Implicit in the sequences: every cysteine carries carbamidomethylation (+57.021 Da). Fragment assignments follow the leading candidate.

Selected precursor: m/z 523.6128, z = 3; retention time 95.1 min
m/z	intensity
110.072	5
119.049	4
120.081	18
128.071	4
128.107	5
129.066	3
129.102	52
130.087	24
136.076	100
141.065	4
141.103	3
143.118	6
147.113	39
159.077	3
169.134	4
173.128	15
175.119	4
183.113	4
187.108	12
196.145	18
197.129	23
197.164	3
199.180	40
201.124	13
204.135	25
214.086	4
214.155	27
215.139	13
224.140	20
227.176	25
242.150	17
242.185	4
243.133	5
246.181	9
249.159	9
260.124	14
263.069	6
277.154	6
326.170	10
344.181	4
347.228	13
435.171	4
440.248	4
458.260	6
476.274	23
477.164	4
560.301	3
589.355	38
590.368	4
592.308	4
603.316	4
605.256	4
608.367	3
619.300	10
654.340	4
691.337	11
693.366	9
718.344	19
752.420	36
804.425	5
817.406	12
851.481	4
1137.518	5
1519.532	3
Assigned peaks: 147.113 [y(1)], 246.181 [y(2)], 347.228 [y(3)], 476.274 [y(4)], 589.355 [y(5)], 752.420 [y(6)], 851.481 [y(7)], 242.185 [b(2)], 603.316 [b(5)], 718.344 [b(6)], 817.406 [b(7)], 129.102 [y(1)-H2O], 130.087 [y(1)-NH3], 458.260 [y(4)-H2O], 440.248 [b(4)-CH4SO], 326.170 [LET-H2O internal], 344.181 [LET internal], 477.164 [DM[Oxidation]VD internal], 136.076 [immonium Y]
Call: LKDM[Oxidation]VDVYLETVK
Conf.: 0.99
Modified residues: oxidation on M4
Formula: C70H117N15O23S
Theoretical neutral mass: 1567.8167 Da
Error: -0.1 ppm
Bonds covered: 9 of 12
Order taken from the database: L1-K2, D3-V5

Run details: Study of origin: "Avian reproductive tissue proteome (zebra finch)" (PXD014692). This sample is of Taeniopygia guttata origin. Recorded for this sample: run type: fraction series; extract: RIPA buffer protein extract, SDS-PAGE in-gel tryptic digest. Protein digestion was performed with trypsin. The fragmentation method was HCD, and the measurements were made on Q Exactive.